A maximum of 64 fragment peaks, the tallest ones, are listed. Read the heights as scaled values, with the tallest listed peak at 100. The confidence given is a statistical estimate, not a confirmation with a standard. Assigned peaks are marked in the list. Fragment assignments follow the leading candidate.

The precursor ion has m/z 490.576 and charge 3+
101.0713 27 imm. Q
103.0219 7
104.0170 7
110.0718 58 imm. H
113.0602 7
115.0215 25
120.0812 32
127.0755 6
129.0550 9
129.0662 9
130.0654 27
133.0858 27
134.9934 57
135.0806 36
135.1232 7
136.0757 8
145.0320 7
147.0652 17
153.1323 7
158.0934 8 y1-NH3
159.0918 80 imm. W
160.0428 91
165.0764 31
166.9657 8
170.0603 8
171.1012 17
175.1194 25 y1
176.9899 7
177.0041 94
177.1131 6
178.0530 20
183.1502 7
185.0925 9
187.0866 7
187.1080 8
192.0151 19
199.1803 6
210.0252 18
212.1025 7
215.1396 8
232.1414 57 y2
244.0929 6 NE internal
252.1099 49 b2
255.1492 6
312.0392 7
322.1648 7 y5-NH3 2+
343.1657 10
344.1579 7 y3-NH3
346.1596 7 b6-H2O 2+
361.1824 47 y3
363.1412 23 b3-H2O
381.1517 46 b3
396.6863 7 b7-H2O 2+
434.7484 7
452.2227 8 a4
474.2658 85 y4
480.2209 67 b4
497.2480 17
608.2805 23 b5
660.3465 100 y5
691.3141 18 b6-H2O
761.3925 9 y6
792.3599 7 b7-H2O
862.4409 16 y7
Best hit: HNEVQTTWLEGR
Reliability: very high
Mods: none
Calculated monoisotopic mass: 1468.7059 Da
Bond coverage: 10 of 11
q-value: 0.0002
Source protein: E3 ubiquitin-protein ligase TRIM35 (Trim35, Q8C006)
Protein's organism: Mus musculus
Order taken from the database: H1-N2

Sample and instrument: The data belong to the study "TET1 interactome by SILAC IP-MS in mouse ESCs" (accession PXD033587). The sample was obtained from Mus musculus. Experimental condition: material: embryonic stem cells; silac mix: Tet1 FLAG IP (light) vs empty vector IP (heavy). The digest was prepared with trypsin. Spectra were acquired by HCD fragmentation; the instrument was LTQ Orbitrap Velos.